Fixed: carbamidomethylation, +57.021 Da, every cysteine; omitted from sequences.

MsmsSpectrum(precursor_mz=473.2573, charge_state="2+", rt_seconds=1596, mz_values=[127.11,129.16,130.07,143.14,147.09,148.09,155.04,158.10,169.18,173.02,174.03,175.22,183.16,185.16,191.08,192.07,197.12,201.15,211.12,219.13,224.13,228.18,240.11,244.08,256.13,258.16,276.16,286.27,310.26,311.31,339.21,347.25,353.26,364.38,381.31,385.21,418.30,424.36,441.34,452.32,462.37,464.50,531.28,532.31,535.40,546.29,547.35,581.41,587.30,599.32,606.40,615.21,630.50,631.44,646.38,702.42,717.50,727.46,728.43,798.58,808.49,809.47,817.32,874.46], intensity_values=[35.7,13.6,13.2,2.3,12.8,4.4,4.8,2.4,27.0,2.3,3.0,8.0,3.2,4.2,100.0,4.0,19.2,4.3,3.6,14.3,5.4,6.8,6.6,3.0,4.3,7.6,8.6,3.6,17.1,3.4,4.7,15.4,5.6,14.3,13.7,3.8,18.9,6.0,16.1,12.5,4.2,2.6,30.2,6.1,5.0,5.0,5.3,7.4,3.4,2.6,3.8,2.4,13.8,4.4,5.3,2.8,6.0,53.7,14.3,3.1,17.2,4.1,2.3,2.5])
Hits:
1) M(ox)APVLAAEK | 0.99
Mods: oxidation on M1
Calculated monoisotopic mass: 944.5001 Da
Precursor mass error: -0.1 ppm
Share of listed intensity explained: 52%
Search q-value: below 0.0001
Protein's organism: Mycolicibacterium smegmatis
Observed mass: 944.500 Da
Residues whose order the peaks leave open: none
What each peak is:
129.16: y1-H2O
147.09: y1
191.08: a2
201.15: b2-H2O
219.13: b2
258.16: y2-H2O
276.16: y2
347.25: y3
364.38: y7++
418.30: y4
531.28: y5
532.31: y5 iso1
581.41: b6-H2O
599.32: b6
630.50: y6
631.44: y6 iso1
727.46: y7
728.43: y7 iso1
798.58: y8

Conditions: The sample analysed here came from Mycolicibacterium smegmatis. Sample details: material: whole cells; medium: Middlebrook 7H9; time: mid-exponential phase (OD600 0.8); genotype: wild type. Cleavage enzyme: trypsin. Acquired on Orbitrap Fusion. Fragment m/z values are accurate only to about 0.5.